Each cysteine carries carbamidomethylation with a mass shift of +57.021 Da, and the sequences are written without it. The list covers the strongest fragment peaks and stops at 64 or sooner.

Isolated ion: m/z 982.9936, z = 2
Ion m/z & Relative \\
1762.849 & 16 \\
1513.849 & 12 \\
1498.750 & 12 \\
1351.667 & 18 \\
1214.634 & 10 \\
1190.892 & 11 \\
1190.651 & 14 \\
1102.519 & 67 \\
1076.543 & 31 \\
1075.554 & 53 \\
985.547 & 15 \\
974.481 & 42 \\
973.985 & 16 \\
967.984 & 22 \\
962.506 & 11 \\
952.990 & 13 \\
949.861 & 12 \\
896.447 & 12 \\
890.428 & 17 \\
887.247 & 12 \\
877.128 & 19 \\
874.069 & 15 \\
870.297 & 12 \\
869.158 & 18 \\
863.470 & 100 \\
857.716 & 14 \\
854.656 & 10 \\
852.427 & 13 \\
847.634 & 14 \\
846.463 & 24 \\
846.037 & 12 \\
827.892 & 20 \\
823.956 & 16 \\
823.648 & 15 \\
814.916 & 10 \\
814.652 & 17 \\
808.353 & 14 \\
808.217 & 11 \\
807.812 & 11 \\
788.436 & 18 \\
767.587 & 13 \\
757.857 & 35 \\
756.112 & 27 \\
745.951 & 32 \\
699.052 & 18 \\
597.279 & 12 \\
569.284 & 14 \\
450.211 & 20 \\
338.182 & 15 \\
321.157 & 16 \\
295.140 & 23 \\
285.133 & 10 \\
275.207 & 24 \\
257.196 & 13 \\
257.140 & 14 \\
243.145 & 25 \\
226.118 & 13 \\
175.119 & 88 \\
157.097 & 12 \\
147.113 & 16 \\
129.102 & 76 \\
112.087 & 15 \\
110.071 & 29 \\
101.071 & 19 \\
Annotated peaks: 863.470 (y7), 175.119 (y1), 1102.519 (b9), 1075.554 (y9), 974.481 (p-NH3 2+), 110.071 (immonium H), 295.140 (b3-H2O), 450.211 (b4), 101.071 (immonium Q), 890.428 (b7), 973.985 (p-H2O 2+), 321.157 (y2-NH3), 338.182 (y2), 112.087 (immonium R-NH3), 569.284 (a5), 257.140 (int(HF-CO)), 226.118 (int(PQ)), 597.279 (b5), 1498.750 (y12-NH3), 157.097 (a2), 1214.634 (y10-NH3), 285.133 (int(HF))
Call: SPQHFHRPDQGINIYR
Confidence in the match: 0.90
Next best: none in contention
Mods: none | Chemical formula: C87H129N29O24 | Error: -2.0 ppm | Backbone bonds with an ion: 6 of 15 | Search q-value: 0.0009 | Protein: Actin-binding LIM protein 1 (Ablim1, E9Q9C7) | Location: 397-412 | Protein's organism: Mus musculus | Precursor neutral mass: 1963.973 Da | Order taken from the database: S1-H4, H6-R7, P8-D9, Q10-I14

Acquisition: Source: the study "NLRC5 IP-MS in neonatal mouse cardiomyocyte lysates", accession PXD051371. This sample is of Mus musculus origin. Cleavage enzyme: trypsin. Instrument: Q Exactive HF (fragmentation by HCD).